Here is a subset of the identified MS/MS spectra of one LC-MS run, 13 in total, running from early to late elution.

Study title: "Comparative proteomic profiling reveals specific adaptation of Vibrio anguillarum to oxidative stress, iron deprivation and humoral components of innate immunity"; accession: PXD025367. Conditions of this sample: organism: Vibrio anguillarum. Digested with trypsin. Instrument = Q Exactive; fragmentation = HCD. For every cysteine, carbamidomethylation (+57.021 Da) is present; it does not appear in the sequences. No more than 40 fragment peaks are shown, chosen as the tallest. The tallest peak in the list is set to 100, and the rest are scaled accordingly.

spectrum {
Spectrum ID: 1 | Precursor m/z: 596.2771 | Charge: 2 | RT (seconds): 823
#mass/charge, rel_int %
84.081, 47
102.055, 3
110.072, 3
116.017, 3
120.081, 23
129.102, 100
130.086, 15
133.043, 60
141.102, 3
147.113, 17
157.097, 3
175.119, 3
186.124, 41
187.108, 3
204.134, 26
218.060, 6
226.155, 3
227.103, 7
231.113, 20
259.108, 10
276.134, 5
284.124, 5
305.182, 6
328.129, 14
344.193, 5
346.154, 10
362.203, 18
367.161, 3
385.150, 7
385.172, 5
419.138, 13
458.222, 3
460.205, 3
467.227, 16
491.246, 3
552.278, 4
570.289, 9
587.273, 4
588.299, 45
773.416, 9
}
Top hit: [Gln->pyro-Glu]-QFCGKPEGTGK (prob. 99%)
PTMs: cyclisation to pyroglutamate on the N-terminus | Elemental formula: C51H78N14O17S | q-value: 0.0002 | Observed mass: 1190.540 Da
Labelled peaks: Imm-K-NH3 84.081, Imm-E 102.055, Imm-F 120.081, y1-H2O 129.102, y1-NH3 130.086, Imm-C(cam) 133.043, y1 147.113, y2-H2O 186.124, y2-NH3 187.108, y2 204.134, internal-CG 218.060, internal-KP 226.155, internal-PE 227.103, a2 231.113, b2 259.108, internal-PEG 284.124, y3 305.182, y4-H2O 344.193, internal-CGK 346.154, y4 362.203, internal-PEGT 385.172, b3 419.138, y9-H2O²⁺ 458.222, y9²⁺ 467.227, y5 491.246, y6-H2O 570.289, parent-H2O²⁺ 587.273, y6 588.299, y8 773.416

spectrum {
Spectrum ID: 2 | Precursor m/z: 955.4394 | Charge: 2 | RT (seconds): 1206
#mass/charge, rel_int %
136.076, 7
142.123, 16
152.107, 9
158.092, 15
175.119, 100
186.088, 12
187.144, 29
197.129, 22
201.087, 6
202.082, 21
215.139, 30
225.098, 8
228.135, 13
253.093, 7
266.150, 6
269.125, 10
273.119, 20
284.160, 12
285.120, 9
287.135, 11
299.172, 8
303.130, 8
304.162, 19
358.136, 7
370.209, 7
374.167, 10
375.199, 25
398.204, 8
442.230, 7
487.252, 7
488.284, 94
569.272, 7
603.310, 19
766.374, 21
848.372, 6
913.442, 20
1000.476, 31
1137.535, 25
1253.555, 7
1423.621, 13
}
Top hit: LTSNAGNDHSFYDLAER (prob. 99%)
PTMs: none | Elemental formula: C81H120N24O30 | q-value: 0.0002 | Observed mass: 1908.864 Da
Labelled peaks: Imm-Y 136.076, y1-NH3 158.092, y1 175.119, internal-NA 186.088, a2 187.144, b2-H2O 197.129, internal-AE 201.087, internal-SN 202.082, b2 215.139, internal-HS 225.098, internal-DH 253.093, internal-SNA 273.119, b3-H2O 284.160, internal-TSN-H2O 285.120, y2-NH3 287.135, internal-TSN 303.130, y2 304.162, internal-AGND 358.136, internal-TSNA 374.167, y3 375.199, b4-H2O 398.204, b5 487.252, y4 488.284, y9²⁺ 569.272, y5 603.310, y6 766.374, y15²⁺ 848.372, y7 913.442, y8 1000.476, y9 1137.535, y12 1423.621

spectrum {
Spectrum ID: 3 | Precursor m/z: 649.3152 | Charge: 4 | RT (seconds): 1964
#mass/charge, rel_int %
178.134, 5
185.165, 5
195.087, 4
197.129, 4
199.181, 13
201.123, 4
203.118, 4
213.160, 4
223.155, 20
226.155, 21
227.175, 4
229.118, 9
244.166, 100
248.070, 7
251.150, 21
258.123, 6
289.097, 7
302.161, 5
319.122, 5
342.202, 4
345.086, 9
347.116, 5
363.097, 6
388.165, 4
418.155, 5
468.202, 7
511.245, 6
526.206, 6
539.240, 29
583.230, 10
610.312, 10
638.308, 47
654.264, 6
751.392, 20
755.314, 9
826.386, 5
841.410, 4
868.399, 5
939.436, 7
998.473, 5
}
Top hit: HICGAVLIDSCWALTAGHCIDPK (prob. 90%)
PTMs: only the fixed ones | Elemental formula: C112H176N32O33S3 | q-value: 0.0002 | Observed mass: 2593.232 Da
Labelled peaks: internal-VL-CO 185.165, internal-GH 195.087, internal-LI-CO 199.181, internal-ID-CO 201.123, internal-VL 213.160, a2 223.155, y2-H2O 226.155, internal-LI 227.175, internal-ID 229.118, y2 244.166, internal-SC 248.070, b2 251.150, internal-WA 258.123, internal-CGA 289.097, internal-CW-CO 319.122, internal-LID 342.202, internal-DSC-H2O 345.086, internal-CW 347.116, internal-DSC 363.097, internal-CGAV 388.165, internal-CWA 418.155, b4 468.202, a5 511.245, internal-HCID 526.206, b5 539.240, a6 610.312, b6 638.308, b7 751.392, y7 826.386, y9 998.473

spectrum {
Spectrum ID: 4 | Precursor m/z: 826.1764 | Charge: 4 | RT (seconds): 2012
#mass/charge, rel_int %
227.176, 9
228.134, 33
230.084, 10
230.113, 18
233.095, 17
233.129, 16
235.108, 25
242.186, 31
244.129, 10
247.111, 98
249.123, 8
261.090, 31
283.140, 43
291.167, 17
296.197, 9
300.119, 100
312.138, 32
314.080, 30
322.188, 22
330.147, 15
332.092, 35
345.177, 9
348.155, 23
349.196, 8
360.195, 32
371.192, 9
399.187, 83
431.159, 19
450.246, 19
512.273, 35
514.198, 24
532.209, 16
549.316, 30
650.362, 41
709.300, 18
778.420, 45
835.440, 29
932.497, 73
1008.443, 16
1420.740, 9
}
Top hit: VM[Oxidation]IKPYSPMTFVQTDKPIYNPGQTVQFR (prob. 90%)
PTMs: oxidation on M2 | Elemental formula: C151H233N37O42S2 | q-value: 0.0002 | Observed mass: 3300.676 Da
Labelled peaks: b2 247.111, internal-PGQ 283.140, b3-CH4SO 296.197, internal-PMT-H2O 312.138, y2 322.188, internal-PMT 330.147, internal-TDK 345.177, internal-PYS 348.155, b3 360.195, y3 450.246, y4 549.316, y5 650.362, y6 778.420, b7 835.440, b8 932.497

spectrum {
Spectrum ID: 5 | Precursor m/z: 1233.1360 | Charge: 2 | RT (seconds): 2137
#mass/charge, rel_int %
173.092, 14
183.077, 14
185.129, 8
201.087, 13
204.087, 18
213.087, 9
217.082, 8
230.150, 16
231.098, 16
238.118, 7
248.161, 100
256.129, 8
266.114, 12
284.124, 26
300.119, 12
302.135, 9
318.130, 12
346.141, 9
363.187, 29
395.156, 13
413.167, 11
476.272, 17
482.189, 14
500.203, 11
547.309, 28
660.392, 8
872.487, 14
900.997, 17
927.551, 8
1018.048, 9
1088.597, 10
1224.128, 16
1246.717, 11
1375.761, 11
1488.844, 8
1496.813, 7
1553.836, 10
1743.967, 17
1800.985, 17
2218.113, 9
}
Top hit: EATESFGPGTIEYRPVAIALDTK (prob. 99%)
PTMs: none | Elemental formula: C110H173N27O37 | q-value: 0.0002 | Observed mass: 2464.257 Da
Labelled peaks: a2 173.092, b2-H2O 183.077, internal-AI 185.129, b2 201.087, internal-TE-H2O 213.087, internal-ES 217.082, y2-H2O 230.150, internal-TE 231.098, internal-PGT-H2O 238.118, y2 248.161, internal-PGT 256.129, b3-H2O 284.124, internal-TES-H2O 300.119, b3 302.135, internal-TES 318.130, y3 363.187, b4-H2O 413.167, y4 476.272, b5-H2O 500.203, y5 547.309, y6 660.392, y16²⁺ 872.487, y17²⁺ 900.997, y9 927.551, y19²⁺ 1018.048, parent-H2O²⁺ 1224.128, y11 1246.717, y12 1375.761, y13 1488.844, y16 1743.967, y17 1800.985, b21 2218.113

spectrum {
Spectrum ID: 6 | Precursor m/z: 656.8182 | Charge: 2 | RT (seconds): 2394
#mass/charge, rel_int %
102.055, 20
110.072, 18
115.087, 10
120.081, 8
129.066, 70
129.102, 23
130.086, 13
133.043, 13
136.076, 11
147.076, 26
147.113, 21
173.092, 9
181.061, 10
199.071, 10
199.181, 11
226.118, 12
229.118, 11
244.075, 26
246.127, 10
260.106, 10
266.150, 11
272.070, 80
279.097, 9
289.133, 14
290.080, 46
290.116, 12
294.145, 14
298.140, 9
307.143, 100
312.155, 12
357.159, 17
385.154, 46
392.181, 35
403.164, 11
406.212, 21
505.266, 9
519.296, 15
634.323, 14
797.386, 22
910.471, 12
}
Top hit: ECLLYDLVCK (prob. 99%)
PTMs: only the fixed ones | Elemental formula: C57H93N13O18S2 | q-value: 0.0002 | Observed mass: 1311.622 Da
Labelled peaks: a1 102.055, y1-H2O 129.102, y1-NH3 130.086, Imm-C(cam) 133.043, Imm-Y 136.076, y1 147.113, internal-DL 229.118, internal-VC 260.106, b2-H2O 272.070, internal-YD 279.097, y2-H2O 289.133, b2 290.080, y2-NH3 290.116, y2 307.143, b3-H2O 385.154, internal-LYD 392.181, b3 403.164, y3 406.212, internal-LLYD 505.266, y4 519.296, y5 634.323, y6 797.386, y7 910.471

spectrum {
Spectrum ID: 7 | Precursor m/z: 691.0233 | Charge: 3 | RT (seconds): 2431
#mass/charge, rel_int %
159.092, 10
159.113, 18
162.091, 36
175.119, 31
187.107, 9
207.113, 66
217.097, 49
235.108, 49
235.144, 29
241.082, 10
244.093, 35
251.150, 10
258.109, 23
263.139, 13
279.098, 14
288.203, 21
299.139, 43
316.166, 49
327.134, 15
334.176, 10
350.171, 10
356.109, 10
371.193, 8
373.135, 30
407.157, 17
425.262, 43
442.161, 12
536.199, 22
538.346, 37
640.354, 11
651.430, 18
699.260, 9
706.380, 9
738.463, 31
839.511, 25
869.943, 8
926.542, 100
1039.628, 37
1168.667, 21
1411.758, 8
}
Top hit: FSVYYDQEISTSILHLR (prob. 99%)
PTMs: none | Elemental formula: C95H143N23O29 | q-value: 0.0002 | Observed mass: 2070.048 Da
Labelled peaks: internal-SV-CO 159.113, y1 175.119, internal-SV 187.107, a2 207.113, b2-H2O 217.097, b2 235.108, internal-VY-CO 235.144, internal-DQ 244.093, internal-LH 251.150, internal-QE 258.109, internal-VY 263.139, internal-YD 279.098, y2 288.203, internal-YY-CO 299.139, b3-H2O 316.166, internal-YY 327.134, b3 334.176, internal-SVY 350.171, internal-QEI 371.193, internal-DQE 373.135, internal-YDQ 407.157, y3 425.262, internal-YYD 442.161, internal-YDQE 536.199, y4 538.346, y11-NH3²⁺ 640.354, y5 651.430, y12²⁺ 706.380, y6 738.463, y7 839.511, y8 926.542, y9 1039.628, y10 1168.667, y12 1411.758

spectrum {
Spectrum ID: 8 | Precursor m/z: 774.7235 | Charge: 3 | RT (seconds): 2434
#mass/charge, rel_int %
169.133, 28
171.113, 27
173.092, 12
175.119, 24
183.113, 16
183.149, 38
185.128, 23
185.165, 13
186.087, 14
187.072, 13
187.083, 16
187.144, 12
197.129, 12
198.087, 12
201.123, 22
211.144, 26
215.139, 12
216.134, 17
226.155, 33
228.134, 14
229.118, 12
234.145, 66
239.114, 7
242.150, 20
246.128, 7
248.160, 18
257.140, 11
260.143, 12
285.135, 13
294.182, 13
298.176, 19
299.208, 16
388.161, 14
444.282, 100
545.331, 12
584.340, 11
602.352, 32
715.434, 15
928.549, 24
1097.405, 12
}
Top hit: SYHTAFDDCIALGGVLGTPLSK (prob. 90%)
PTMs: only the fixed ones | Elemental formula: C103H160N26O33S | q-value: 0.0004 | Observed mass: 2321.149 Da
Labelled peaks: y2-H2O 216.134, internal-LGG 228.134, y2 234.145, internal-ALG 242.150, internal-PLS 298.176, b3 388.161, y4 444.282, y5 545.331, y6-H2O 584.340, y6 602.352, y7 715.434, y10 928.549, b9 1097.405

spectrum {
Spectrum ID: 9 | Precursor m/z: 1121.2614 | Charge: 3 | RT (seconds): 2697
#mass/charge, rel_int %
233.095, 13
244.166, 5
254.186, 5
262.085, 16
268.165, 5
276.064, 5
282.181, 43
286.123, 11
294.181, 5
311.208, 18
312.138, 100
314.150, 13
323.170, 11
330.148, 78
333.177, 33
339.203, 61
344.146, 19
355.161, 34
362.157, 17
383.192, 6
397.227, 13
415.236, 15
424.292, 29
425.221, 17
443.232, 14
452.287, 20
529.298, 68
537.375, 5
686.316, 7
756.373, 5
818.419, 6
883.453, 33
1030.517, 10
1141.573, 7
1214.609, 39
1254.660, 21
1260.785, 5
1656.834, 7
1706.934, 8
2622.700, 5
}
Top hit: SHHPPQGTVTVLPALGLPMTLPSFPEQPVGEK (prob. 90%)
PTMs: none | Elemental formula: C153H241N39O44S | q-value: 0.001 | Observed mass: 3360.762 Da
Labelled peaks: internal-GLP 268.165, internal-LPA 282.181, internal-PMT-H2O 312.138, internal-PPQ 323.170, internal-PMT 330.148, y3 333.177, internal-PALG 339.203, b3-H2O 344.146, internal-PEQ 355.161, b3 362.157, internal-PVGE 383.192, internal-LPMT 443.232, internal-PALGL 452.287, y5 529.298, internal-PSFPEQ 686.316, y8 883.453, y9 1030.517, b11 1141.573, y11 1214.609, b12 1254.660, y15 1656.834

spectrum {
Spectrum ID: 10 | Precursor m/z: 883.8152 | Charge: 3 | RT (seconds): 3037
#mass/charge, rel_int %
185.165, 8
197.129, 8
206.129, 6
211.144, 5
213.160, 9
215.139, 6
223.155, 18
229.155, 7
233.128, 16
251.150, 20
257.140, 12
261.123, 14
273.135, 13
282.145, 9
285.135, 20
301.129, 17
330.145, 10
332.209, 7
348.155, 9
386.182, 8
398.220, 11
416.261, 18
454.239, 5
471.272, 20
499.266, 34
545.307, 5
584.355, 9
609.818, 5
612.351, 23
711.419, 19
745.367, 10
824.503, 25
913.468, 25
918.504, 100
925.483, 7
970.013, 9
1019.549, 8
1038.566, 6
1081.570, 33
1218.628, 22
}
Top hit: LTFHIVLPYSFLHYPYIEAAVR (prob. 90%)
PTMs: none | Elemental formula: C131H189N29O30 | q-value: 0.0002 | Observed mass: 2648.424 Da
Labelled peaks: internal-IV-CO 185.165, b2-H2O 197.129, internal-LP 211.144, internal-IV 213.160, b2 215.139, internal-HI-CO 223.155, internal-PY-CO 233.128, internal-HI 251.150, internal-FH-CO 257.140, internal-PY 261.123, internal-HY-CO 273.135, internal-FH 285.135, internal-HY 301.129, internal-PYS-H2O 330.145, internal-PYS 348.155, internal-TFH 386.182, internal-FHI 398.220, y4 416.261, a4 471.272, b4 499.266, y5 545.307, a5 584.355, y10²⁺ 609.818, b5 612.351, b6 711.419, internal-PYSFLH 745.367, b7 824.503, y15²⁺ 913.468, y8 918.504, y16²⁺ 970.013, y17²⁺ 1019.549, y9 1081.570, y10 1218.628

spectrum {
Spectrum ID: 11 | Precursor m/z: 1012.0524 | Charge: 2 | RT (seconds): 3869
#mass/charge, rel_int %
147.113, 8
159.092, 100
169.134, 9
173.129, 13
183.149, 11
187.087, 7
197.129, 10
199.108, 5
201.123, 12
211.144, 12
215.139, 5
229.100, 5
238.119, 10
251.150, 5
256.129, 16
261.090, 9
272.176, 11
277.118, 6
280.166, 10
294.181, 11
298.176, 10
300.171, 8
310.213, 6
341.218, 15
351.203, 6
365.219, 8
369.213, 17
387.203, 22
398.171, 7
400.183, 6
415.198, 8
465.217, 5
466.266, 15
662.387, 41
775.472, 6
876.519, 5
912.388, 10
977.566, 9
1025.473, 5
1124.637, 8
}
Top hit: SLWLDGNLFTTLPVTAFK (prob. 99%)
PTMs: none | Elemental formula: C97H147N21O26 | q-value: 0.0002 | Observed mass: 2022.090 Da
Labelled peaks: y1 147.113, Imm-W 159.092, internal-PV-CO 169.134, a2 173.129, internal-LP-CO 183.149, internal-PV 197.129, b2 201.123, internal-LP 211.144, internal-TL 215.139, internal-LW-CO 272.176, internal-PVT-H2O 280.166, y2 294.181, internal-PVT 298.176, internal-LW 300.171, internal-LPV 310.213, y3 365.219, internal-PVTA 369.213, b3 387.203, internal-LDGN 400.183, internal-WLD 415.198, y4 466.266, y6 662.387, y7 775.472, y8 876.519, y9 977.566, y10 1124.637

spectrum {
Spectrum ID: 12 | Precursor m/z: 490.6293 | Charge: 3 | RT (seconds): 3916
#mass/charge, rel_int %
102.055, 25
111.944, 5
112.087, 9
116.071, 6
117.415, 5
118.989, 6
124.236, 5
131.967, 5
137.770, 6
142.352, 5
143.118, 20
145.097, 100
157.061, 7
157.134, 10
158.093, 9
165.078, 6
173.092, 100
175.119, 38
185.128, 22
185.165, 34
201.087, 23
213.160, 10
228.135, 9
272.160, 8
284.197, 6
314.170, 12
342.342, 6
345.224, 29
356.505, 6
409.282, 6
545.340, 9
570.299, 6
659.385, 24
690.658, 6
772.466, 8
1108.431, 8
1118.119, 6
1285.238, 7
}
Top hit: TAVLAELLNSLGLR (prob. 99%)
PTMs: none | Elemental formula: C65H116N18O20 | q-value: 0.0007 | Observed mass: 1468.866 Da
Labelled peaks: Imm-E 102.055, Imm-R-NH3 112.087, a2 145.097, internal-LA-CO 157.134, y1-NH3 158.093, b2 173.092, y1 175.119, internal-LA 185.128, internal-VL-CO 185.165, internal-AE 201.087, internal-VL 213.160, internal-LN 228.135, b3 272.160, internal-AVL 284.197, internal-LAE 314.170, y3 345.224, y5 545.340, y6 659.385, y7 772.466

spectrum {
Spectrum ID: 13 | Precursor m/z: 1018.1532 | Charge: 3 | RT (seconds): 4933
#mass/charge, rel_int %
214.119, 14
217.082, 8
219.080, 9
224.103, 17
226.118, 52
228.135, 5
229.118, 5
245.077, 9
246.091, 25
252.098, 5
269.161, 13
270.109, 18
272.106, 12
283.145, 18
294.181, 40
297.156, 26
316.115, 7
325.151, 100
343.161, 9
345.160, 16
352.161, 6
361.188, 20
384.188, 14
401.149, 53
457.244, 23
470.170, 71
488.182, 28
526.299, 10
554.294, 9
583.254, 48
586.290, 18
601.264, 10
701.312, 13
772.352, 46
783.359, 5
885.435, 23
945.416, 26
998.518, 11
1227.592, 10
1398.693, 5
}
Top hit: QSAMSIMNVFYPAGASGLNDLIADEYFK (prob. 90%)
PTMs: none | Elemental formula: C137H206N32O43S2 | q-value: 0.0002 | Observed mass: 3051.438 Da
Labelled peaks: internal-PAG 226.118, b3-NH3 270.109, y2 294.181, internal-PAGA 297.156, internal-ADE 316.115, internal-LND 343.161, internal-MNV 345.160, internal-NVF 361.188, internal-PAGAS 384.188, b4-NH3 401.149, y3 457.244, b5-NH3 488.182, y4 586.290, b6-NH3 601.264, y5 701.312, y6 772.352, y7 885.435, b9-NH3 945.416, y8 998.518, y10 1227.592